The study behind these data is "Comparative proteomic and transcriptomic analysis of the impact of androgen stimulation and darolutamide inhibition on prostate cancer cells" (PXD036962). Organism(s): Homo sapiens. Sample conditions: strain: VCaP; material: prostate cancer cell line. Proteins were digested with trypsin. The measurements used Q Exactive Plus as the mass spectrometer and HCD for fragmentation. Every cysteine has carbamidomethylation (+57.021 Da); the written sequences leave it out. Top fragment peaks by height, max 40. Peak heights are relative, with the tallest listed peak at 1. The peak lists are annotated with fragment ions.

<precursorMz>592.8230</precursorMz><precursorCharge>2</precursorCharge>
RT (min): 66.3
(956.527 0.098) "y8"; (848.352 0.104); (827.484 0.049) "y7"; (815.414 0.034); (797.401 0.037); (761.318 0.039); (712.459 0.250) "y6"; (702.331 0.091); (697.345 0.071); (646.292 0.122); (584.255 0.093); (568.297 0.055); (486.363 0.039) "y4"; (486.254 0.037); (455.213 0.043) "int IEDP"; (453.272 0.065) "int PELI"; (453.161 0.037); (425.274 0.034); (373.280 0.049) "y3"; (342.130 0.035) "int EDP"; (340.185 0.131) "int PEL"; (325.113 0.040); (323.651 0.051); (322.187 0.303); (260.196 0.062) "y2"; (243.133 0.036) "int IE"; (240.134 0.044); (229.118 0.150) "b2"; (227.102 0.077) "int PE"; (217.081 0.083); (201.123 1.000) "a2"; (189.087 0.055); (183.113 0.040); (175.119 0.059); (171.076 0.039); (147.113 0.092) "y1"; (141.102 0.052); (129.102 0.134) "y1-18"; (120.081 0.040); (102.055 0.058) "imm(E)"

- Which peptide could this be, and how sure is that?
  DIEDPELIIK (confident, 99%)

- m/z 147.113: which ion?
  The ion y1 gives the peak at m/z 147.113; it corresponds to the last residue (K), charge 1+.

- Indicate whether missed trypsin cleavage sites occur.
  No site was missed.

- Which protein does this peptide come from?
  Osmosensitive cation channel TMEM63C (TMEM63C, Q9P1W3), residues 230 to 239.

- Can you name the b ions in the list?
  b2.